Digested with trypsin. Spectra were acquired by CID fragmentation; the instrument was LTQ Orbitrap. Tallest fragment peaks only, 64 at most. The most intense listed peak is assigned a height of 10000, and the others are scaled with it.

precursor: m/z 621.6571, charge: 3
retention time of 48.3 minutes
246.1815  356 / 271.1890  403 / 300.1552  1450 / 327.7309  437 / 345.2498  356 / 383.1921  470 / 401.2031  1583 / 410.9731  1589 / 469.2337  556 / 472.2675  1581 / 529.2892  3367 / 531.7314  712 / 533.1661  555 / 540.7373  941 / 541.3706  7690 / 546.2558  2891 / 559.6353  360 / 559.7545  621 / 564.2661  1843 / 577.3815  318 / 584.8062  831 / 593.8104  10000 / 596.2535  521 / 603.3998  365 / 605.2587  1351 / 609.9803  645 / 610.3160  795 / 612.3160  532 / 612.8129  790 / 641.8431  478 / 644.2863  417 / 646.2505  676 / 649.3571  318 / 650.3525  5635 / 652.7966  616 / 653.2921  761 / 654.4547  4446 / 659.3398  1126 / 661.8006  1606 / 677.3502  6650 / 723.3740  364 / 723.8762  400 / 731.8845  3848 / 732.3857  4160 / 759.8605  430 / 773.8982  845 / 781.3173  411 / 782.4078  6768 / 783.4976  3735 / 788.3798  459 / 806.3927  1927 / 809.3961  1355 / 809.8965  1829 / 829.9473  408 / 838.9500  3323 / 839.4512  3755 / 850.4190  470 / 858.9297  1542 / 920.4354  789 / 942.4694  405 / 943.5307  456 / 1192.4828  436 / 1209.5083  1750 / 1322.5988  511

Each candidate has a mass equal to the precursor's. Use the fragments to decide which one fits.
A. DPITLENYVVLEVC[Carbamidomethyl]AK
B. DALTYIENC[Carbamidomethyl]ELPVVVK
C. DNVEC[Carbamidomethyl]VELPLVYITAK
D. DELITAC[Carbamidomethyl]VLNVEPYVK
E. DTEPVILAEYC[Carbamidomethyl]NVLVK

Candidate B, DALTYIENC[Carbamidomethyl]ELPVVVK.

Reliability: 99%
Peak labels: 246.1815 is y2; 271.1890 is y5²⁺; 300.1552 is b3; 327.7309 is y6²⁺; 345.2498 is y3; 383.1921 is b4-H2O; 401.2031 is b4; 472.2675 is y8²⁺; 529.2892 is y9²⁺; 533.1661 is internal ENC[Carbamidomethyl]E; 541.3706 is y5; 546.2558 is b5-H2O; 559.6353 is y14³⁺; 564.2661 is b5; 584.8062 is y10-H2O²⁺; 593.8104 is y10²⁺; 641.8431 is y11-NH3²⁺; 649.3571 is a6; 650.3525 is y11²⁺; 654.4547 is y6; 659.3398 is b6-H2O; 677.3502 is b6; 723.3740 is y12-NH3²⁺; 723.8762 is y12-NH3²⁺ iso1; 731.8845 is y12²⁺; 732.3857 is y12²⁺ iso1; 773.8982 is y13-NH3²⁺; 782.4078 is y13²⁺; 783.4976 is y7; 788.3798 is b7-H2O; 806.3927 is b7; 829.9473 is y14-H2O²⁺; 838.9500 is y14²⁺; 839.4512 is y14²⁺ iso1; 920.4354 is b8; 943.5307 is y8; 1192.4828 is b10-NH3; 1209.5083 is b10; 1322.5988 is b11